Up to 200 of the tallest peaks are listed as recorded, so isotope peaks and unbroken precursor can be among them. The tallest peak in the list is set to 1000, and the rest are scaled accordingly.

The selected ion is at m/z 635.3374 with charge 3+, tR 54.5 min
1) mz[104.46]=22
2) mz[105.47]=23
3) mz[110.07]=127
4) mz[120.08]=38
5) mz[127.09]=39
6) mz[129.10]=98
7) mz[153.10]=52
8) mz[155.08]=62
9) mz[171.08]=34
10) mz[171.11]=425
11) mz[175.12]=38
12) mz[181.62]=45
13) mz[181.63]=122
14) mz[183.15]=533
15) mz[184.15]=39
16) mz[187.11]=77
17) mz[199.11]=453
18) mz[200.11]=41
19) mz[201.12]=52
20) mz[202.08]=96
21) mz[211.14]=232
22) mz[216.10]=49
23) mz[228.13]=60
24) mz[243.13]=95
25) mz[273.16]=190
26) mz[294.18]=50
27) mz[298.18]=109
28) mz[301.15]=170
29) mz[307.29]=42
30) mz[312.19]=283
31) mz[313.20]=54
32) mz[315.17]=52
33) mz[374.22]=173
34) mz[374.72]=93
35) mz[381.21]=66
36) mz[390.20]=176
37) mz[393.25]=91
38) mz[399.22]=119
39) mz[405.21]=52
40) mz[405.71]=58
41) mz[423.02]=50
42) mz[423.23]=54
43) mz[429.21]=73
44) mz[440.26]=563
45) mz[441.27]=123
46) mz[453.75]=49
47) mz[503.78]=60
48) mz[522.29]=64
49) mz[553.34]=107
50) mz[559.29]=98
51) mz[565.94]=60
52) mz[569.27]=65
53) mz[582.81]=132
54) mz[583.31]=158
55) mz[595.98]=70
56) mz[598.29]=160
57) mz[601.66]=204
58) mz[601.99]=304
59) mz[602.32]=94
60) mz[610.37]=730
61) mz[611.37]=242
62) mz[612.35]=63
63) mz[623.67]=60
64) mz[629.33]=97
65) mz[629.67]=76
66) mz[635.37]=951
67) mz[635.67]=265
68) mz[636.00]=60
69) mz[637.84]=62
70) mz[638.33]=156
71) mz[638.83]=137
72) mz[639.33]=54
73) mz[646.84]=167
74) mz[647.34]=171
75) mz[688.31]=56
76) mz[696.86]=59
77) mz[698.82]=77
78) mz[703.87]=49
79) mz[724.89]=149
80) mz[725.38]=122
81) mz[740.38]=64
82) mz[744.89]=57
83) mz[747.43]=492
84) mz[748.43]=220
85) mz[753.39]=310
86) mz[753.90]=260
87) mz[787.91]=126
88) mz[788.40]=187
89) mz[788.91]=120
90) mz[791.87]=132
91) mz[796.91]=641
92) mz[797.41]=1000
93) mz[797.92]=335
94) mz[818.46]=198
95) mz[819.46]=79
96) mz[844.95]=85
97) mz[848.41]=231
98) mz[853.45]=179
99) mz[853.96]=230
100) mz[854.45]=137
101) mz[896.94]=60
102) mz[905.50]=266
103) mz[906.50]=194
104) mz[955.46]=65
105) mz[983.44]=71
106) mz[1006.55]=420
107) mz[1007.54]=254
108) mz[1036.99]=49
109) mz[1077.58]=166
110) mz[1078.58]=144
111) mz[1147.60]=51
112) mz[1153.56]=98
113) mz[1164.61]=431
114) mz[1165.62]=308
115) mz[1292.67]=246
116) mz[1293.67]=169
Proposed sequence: TPISGGVQSATSAHGLPRPA
How sure: 99%
PTMs: none
Calculated mass: 1902.9912 Da
Precursor mass error: -0.4 ppm
Intensity explained: 74%
Bond coverage: 16 of 19
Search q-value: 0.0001
Termini: one end was not made by the enzyme
Residues whose order the peaks leave open: G6-V7, P17-R18, P19-A20
Explained peaks: y17²⁺+i at 797.41; y6 at 610.37; y17²⁺ at 796.91; y4 at 440.26; PI-CO internal at 183.15; y7 at 747.43; b2 at 199.11; y12 at 1164.61; a2 at 171.11; y10 at 1006.55; y17²⁺+2i at 797.92; y16²⁺ at 753.39; y12+i at 1165.62; y19³⁺+i at 601.99; b3 at 312.19; y9 at 905.50; y16²⁺+i at 753.90; y10+i at 1007.54; y13 at 1292.67; y6+i at 611.37; PI internal at 211.14; y18²⁺+i at 853.96; y7+i at 748.43; y19³⁺ at 601.66; y8 at 818.46; y9+i at 906.50; y17-NH3²⁺ at 788.40; y18²⁺ at 853.45; y7²⁺ at 374.22; y13²⁺+i at 647.34; SGGV internal at 301.15; y13²⁺ at 646.84; y11 at 1077.58; y12²⁺+i at 583.31; y13-NH3²⁺ at 638.33; y15²⁺ at 724.89; y11+i at 1078.58; y18²⁺+2i at 854.45; y13-NH3²⁺+i at 638.83; y12²⁺ at 582.81; immonium H at 110.07; y17-H2O²⁺ at 787.91; y4+i at 441.27; y17-NH3²⁺+i at 788.91; b4 at 399.22; PIS internal at 298.18; y5 at 553.34; prec-H2O³⁺ at 629.33; SGG internal at 202.08; y19³⁺+2i at 602.32; y7²⁺+i at 374.72; y2 at 187.11; prec-H2O³⁺+i at 629.67; b4-H2O at 381.21; y13-H2O²⁺ at 637.84; y10²⁺ at 503.78; VQ internal at 228.13; b3+i at 313.20; y4-NH3 at 423.23; y13-NH3²⁺+2i at 639.33; IS internal at 201.12; VQS internal at 315.17; b3-H2O at 294.18; QS internal at 216.10; b2+i at 200.11; PI-CO internal+i at 184.15

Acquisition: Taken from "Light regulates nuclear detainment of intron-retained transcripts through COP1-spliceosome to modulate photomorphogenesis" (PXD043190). Sample from Arabidopsis thaliana. Sample conditions: genotype: DCS3 overexpression (HA tag); treatment: immunoprecipitation bait DCS3 (HA tag). Proteins were proteolysed with trypsin. Precursors were fragmented using HCD; instrument: Orbitrap Fusion.